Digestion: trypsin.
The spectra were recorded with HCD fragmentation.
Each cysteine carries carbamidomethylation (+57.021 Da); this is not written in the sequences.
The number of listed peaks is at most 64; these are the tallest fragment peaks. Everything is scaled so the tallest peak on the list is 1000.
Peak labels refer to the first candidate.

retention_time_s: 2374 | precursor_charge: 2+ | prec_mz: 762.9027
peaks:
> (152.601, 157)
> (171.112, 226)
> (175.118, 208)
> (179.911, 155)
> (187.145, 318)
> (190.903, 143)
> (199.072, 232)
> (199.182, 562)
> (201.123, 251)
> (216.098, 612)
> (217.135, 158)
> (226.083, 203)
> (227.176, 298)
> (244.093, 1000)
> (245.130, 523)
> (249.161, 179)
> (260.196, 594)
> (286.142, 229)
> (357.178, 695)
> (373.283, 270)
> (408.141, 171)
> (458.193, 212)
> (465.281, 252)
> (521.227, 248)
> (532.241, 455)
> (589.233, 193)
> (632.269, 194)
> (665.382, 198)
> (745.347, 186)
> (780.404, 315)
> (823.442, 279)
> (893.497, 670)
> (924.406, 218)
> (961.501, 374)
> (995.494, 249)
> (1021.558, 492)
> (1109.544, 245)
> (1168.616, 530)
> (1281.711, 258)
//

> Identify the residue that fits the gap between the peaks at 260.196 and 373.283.
The gap equals 113.087 and corresponds to leucine or isoleucine (L/I), which has a residue mass of 113.084.

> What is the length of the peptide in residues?
12 residues long.

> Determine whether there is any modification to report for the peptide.
The answer is no.

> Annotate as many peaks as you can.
{"y2 +IK": 260.196, "y3 +I": 373.283, "y5 +EY": 665.382, "y6 +D": 780.404, "y7 +L": 893.497, "y8 +Q": 1021.558, "y9 +F": 1168.616, "y10 +L": 1281.711, "b2 +NE": 244.093, "b3 +L": 357.178, "b2-H2O": 226.083, "a2": 216.098, "int(II-CO)": 199.182, "int(II)": 227.176, "int(DEY)": 408.141, "int(LDEY)": 521.227}

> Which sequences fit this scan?
NELFQLDEYIIK
Estimated probability: 99%

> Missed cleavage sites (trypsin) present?
It has none.

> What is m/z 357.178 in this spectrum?
m/z 357.178: b3, the first 3 residues (NEL), charge 1+.